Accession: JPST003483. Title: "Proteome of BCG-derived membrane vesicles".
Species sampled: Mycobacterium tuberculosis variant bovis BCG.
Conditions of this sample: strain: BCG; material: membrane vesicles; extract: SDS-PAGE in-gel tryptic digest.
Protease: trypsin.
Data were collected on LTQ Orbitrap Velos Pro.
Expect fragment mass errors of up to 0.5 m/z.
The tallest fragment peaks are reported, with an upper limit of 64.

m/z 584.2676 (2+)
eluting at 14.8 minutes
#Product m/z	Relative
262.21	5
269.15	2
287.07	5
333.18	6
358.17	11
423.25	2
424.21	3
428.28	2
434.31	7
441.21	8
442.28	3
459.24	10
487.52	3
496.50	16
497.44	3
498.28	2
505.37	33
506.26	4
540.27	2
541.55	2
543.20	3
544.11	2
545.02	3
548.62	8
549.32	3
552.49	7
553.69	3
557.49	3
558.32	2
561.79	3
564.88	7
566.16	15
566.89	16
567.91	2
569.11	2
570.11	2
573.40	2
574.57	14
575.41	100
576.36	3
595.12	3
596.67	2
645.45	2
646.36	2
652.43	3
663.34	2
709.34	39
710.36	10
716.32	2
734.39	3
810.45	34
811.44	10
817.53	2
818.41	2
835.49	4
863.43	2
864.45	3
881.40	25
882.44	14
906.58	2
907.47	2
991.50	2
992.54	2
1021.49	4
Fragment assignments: 262.21 [y2 +DK]; 333.18 [y3 +A]; 434.31 [y4 +T]; 652.43 [y6 +M(ox)A]; 709.34 [y7 +G]; 810.45 [y8 +T]; 881.40 [y9 +A]; 548.62 [y11(2+) +SQ]; 358.17 [b4]; 459.24 [b5 +T]; 663.34 [b7 +GM(ox)]; 734.39 [b8 +A]; 835.49 [b9 +T]; 1021.49 [b11 +AD]; 863.43 [y9-H2O]; 864.45 [y9-NH3]; 991.50 [y10-H2O]; 496.50 [y10-H2O(2+)]; 269.15 [b3-H2O]; 716.32 [b8-H2O]; 505.37 [y5 or y10(2+)]; 575.41 [precursor-H2O(2+)]; 710.36 [y7 isotope]; 811.44 [y8 isotope]; 882.44 [y9 isotope]
Peptide call: ASQATGM(ox)ATADK, confident, 99%
Calculated monoisotopic mass: 1166.5238 Da
Precursor error: -2.7 ppm
Matched intensity: 70%
Backbone bonds with an ion: 10 of 11
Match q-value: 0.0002
Protein: Trehalose monomycolate exporter MmpL3 (mmpL3, P9WJV5)
Organism: Mycobacterium tuberculosis
Order not fixed by the main ion series: S2-Q3